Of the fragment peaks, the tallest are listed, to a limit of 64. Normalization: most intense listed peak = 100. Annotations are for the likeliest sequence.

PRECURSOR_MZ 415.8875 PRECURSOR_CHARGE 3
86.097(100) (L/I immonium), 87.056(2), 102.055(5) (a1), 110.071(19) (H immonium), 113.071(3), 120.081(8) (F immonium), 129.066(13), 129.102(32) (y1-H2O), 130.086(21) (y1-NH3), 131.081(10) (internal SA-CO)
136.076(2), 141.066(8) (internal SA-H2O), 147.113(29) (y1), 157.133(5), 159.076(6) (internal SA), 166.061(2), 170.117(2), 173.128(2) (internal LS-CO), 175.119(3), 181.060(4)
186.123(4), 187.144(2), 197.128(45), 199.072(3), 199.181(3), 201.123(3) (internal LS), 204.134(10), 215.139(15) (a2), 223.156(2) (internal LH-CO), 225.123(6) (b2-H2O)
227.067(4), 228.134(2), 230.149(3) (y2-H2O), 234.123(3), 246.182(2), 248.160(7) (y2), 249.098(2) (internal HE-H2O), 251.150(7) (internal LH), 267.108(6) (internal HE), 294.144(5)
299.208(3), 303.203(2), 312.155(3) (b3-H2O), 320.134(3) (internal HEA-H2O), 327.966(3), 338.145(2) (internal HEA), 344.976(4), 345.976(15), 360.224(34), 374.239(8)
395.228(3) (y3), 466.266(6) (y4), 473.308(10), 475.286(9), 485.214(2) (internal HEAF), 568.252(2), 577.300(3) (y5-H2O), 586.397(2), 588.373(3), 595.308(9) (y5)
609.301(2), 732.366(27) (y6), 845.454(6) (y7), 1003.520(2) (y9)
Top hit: ELSALHEAFTK - very strong, 99%
PTMs: none
Chemical formula: C56H88N14O18
Theoretical neutral mass: 1244.6401 Da
Precursor error: +0.5 ppm
Bond coverage: 8 of 10
Protein: UPF0358 protein BG04_3661 (BG04_3661, A0A0B6AE67)
Residues: 82-92
Organism: Priestia megaterium
Stretches of unproven order: E1-L2, S3-A4

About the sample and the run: This one is from Priestia megaterium NBRC 15308 = ATCC 14581. The sample: strain: NBRC 15308 (ATCC 14581). The sample was digested using trypsin. Instrument for these spectra: Q Exactive.